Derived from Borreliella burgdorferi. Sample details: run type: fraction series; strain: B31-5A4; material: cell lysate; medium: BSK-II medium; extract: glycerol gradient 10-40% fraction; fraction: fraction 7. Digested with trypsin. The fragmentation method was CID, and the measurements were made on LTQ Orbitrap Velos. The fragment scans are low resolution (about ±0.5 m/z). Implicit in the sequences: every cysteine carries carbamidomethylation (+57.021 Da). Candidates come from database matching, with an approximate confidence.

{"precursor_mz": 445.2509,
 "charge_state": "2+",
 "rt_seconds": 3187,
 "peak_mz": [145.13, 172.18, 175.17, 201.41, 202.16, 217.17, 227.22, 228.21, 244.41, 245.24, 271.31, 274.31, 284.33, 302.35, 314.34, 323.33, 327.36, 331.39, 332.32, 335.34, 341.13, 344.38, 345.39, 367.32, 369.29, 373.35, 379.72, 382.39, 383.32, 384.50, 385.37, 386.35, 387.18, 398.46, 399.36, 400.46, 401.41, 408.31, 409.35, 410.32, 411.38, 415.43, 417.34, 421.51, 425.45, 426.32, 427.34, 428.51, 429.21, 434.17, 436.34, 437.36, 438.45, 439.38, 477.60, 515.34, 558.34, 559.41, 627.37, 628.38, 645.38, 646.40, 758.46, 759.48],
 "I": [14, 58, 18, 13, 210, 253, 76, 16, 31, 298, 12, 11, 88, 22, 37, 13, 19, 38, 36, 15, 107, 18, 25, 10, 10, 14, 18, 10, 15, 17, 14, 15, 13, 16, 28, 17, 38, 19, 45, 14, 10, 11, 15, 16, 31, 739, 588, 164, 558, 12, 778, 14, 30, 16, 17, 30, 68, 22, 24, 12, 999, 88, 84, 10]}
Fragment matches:
* 331.39 = y3 +GVR
* 558.34 = y5 +IN
* 645.38 = y6 +S
* 758.46 = y7 +L
* 245.24 = b2 +ML
* 627.37 = y6-18
* 227.22 = b2-18
* 217.17 = a2
* 436.34 = parent-18^2+
* 646.40 = y6 isotope
* 759.48 = y7 isotope
First choice: MLSINGVR
Probability correct: 99%
Modifications: none; Elemental formula: C37H68N12O11S; Precursor mass error: +2.4 ppm; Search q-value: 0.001